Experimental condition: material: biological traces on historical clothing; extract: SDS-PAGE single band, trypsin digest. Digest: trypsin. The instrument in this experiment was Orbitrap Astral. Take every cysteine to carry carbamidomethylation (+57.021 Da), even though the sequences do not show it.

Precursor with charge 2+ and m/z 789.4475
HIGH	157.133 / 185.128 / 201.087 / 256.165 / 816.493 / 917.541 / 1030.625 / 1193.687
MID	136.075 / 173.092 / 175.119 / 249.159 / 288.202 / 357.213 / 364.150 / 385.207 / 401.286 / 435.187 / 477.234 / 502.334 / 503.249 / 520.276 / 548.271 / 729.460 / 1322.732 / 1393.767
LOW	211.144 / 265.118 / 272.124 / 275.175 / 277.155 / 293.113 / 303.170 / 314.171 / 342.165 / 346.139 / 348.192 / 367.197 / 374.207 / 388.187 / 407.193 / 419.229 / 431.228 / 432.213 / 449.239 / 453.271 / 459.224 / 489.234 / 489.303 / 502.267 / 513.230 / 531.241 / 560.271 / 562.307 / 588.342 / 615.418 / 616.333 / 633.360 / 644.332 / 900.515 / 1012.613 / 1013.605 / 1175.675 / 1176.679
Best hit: AIAEYLTSNITLLR - 0.99
PTMs: none; Molecular formula: C71H120N18O22; Monoisotopic mass: 1576.8825 Da; Precursor error: -1.3 ppm; Explained intensity: 87%; Bonds covered: 12 of 13; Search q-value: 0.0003; Order taken from the database: A1-I2
Ions assigned:
y8 917.541
b2 185.128
y9 1030.625
a2 157.133
y10 1193.687
y7 816.493
b3 256.165
int AE 201.087
int AEY 364.150
b4 385.207
y4 502.334
imm Y 136.075
y1 175.119
y12 1393.767
y11 1322.732
y6 729.460
b5 548.271
a4 357.213
y2 288.202
int AE-CO 173.092
a5 520.276
y3 401.286
int IAEY 477.234
int YL-CO 249.159
y5 615.418
int IAE 314.171
int EY 293.113
int EY-CO 265.118
int YL 277.155
y8-NH3 900.515
y10-H2O²⁺ 588.342
b4-H2O 367.197
y9-NH3 1013.605
y9-H2O 1012.613
y10-H2O M+1 1176.679
int AEY-H2O 346.139
y10-H2O 1175.675